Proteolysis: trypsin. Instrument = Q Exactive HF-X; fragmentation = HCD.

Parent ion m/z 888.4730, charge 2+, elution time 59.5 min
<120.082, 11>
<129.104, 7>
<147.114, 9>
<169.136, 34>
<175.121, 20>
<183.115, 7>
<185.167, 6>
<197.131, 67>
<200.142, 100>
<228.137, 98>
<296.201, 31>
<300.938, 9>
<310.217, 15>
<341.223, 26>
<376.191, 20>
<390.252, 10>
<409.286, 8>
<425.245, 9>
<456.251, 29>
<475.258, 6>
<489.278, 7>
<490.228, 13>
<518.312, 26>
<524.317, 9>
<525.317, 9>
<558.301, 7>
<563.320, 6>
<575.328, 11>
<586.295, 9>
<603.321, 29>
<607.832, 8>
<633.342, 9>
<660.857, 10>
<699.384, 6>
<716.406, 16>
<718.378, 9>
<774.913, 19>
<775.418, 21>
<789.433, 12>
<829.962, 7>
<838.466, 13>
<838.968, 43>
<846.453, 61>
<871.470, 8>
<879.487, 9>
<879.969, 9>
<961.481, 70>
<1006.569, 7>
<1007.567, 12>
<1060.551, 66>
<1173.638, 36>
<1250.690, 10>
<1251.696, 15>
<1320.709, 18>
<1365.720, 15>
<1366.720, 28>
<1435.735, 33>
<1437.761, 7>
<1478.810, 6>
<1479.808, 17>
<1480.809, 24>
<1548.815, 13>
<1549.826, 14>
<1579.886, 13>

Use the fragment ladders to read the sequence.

Charge 2+ and m/z 888.4730 put the neutral mass of the precursor at 1774.931 Da.

y series, reading in from the C-terminus, initial value water plus a proton (19.018):
y1 175.121: +156.103 = R
y3 390.252: +215.131 = a gap consistent with K + S
y4 518.312: +128.060 = Q
y5 633.342: +115.030 = D
y 789.433: +156.091 = a gap consistent with R, or G + V
y 846.453: +57.020 = G
y 961.481: +115.028 = D
y 1060.551: +99.070 = V
y 1173.638: +113.087 = L/I
y 1320.709: +147.071 = F
y 1435.735: +115.026 = D
y 1548.815: +113.080 = L/I
From: last y ion; to: whole peptide (MH+); difference: 227.12 = a gap consistent with A + R, or L/I + N, or Q + V

b ions: N-terminus first, starting mass one proton (1.007):
b2 228.137: +227.130 = a gap consistent with A + R, or L/I + N, or Q + V
b3 341.223: +113.086 = L/I
b4 456.251: +115.028 = D
b5 603.321: +147.070 = F
b6 716.406: +113.085 = L/I

These singly charged ions give only part of the sequence: [227.130]LDFLVDG[156.091]DQ[215.131]R. L = Leu or Ile.

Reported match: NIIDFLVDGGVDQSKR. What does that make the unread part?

NI accounts for the 227.130 gap (calc. 227.127).
GV accounts for the 156.091 gap (calc. 156.090).
SK accounts for the 215.131 gap (calc. 215.127).
The whole peptide comes to 1774.921 Da, against 1774.931 measured.

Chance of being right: 0.90
Peak identities:
a2	200.142
b2	228.137
y9	961.481
y10	1060.551
y8	846.453
y11	1173.638
y13	1435.735
b4	456.251
b5	603.321
b3	341.223
y4	518.312
y14 2+ M+1	775.418
y1	175.121
int(IDF)	376.191
y14 2+	774.913
y12	1320.709
b6	716.406
y14 M+1	1549.826
y14	1548.815
y7	789.433
imm. F	120.082
a5	575.328
y12 2+	660.857
y3	390.252
b5-NH3	586.295
y5	633.342
parent-NH3 2+	879.969
y13 2+	718.378
int(IIDF)	489.278
int(DFLV)	475.258
b6-NH3	699.384